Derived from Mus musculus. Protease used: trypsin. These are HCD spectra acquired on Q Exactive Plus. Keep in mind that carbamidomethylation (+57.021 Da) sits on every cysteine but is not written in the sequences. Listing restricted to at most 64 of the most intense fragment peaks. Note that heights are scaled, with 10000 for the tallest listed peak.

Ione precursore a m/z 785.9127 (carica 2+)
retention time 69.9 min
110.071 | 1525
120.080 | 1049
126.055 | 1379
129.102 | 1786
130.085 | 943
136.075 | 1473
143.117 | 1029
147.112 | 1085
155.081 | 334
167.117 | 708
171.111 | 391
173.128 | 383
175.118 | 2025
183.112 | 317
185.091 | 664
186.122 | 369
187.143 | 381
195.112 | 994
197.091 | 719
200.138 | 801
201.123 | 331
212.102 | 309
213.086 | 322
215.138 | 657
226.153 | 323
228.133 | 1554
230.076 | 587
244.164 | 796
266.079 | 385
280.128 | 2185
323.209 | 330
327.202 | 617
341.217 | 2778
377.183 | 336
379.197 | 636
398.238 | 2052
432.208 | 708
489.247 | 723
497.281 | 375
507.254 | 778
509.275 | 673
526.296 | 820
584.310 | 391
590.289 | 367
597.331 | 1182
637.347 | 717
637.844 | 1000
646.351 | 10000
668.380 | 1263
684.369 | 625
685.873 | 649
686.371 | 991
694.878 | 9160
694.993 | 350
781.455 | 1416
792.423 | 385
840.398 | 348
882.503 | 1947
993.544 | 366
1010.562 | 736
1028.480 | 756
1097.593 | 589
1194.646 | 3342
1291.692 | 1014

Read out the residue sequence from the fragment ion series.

Precursor m/z 785.9127 at 2+ works out to 1569.811 Da neutral mass.

We read the y series from the C-terminus, starting from water plus a proton (19.018):
y1 147.112: +128.094 = K
y2 244.164: +97.052 = P
y3 341.217: +97.053 = P
y4 398.238: +57.021 = G
y5 526.296: +128.058 = Q
y6 597.331: +71.035 = A
y8 781.455: +184.124 = tentatively A + L/I, order unknown
y9 882.503: +101.048 = T
y10 1010.562: +128.059 = Q
y11 1097.593: +87.031 = S
y12 1194.646: +97.053 = P
y13 1291.692: +97.046 = P
How far from the last y ion to MH+? 279.13 = a stretch that the mass alone does not identify

b series, N-terminal end first, starting from the mass of a proton (1.007):
b(n) 280.128: +279.121 = a stretch that the mass alone does not identify
b(n) 377.183: +97.055 = P

So far the sequence reads <gap 279.121>PPSQT<gap 184.124>AQGPPK, with masses in place of the unread parts.

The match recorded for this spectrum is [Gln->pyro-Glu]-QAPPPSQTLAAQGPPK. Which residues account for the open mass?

279.121 Da is [Gln->pyro-Glu]-QAP, whose residues add up to 279.122.
184.124 Da is LA, whose residues add up to 184.121.
Its calculated mass is 1569.815 Da, and the precursor gives 1569.811.

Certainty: 0.99
Assigned peaks: y1 = 147.112, y2 = 244.164, y3 = 341.217, y4 = 398.238, y5 = 526.296, y6 = 597.331, y8 = 781.455, y9 = 882.503, y10 = 1010.562, y11 = 1097.593, y12 = 1194.646, y13 = 1291.692, y13++ = 646.351, y14++ = 694.878, b3 = 280.128, b4 = 377.183, y1-H2O = 129.102, y1-NH3 = 130.085, y2-H2O = 226.153, y3-H2O = 323.209, y5-NH3 = 509.275, y13-H2O++ = 637.347, y13-NH3++ = 637.844, y14-H2O++ = 685.873, y14-NH3++ = 686.371, a2 = 155.081, internal PP-CO = 167.117, internal PS = 185.091, internal TL-CO = 187.143, internal PP = 195.112, internal TL = 215.138, internal PPPS = 379.197, internal PPPSQ = 507.254